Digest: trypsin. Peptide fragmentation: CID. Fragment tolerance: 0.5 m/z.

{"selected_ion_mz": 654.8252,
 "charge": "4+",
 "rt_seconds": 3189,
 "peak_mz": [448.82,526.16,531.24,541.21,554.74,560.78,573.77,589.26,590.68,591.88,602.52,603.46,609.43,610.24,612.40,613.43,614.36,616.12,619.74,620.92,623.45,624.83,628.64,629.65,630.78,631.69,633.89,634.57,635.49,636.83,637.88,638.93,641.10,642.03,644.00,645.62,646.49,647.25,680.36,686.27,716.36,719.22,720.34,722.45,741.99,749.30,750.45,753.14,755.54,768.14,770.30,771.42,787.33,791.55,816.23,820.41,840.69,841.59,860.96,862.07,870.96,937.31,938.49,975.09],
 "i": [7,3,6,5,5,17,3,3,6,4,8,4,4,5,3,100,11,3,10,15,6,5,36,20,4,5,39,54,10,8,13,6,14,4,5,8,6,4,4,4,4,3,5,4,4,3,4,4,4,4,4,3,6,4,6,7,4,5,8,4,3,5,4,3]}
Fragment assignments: 531.24 is y5; 560.78 is y15^3; 680.36 is b6
Candidate: (cam)-ISGHLDQEPSLHYADLDHSVLGR [very low]; or ISGHLDQEPSLH(cam)YADLDHSVLGR [very low]; or ISGH(cam)LDQEPSLHYADLDHSVLGR [very low]; or ISGHLD(cam)QEPSLHYADLDHSVLGR [very low]
The site of the modification is ambiguous.
Precursor neutral mass: 2615.272 Da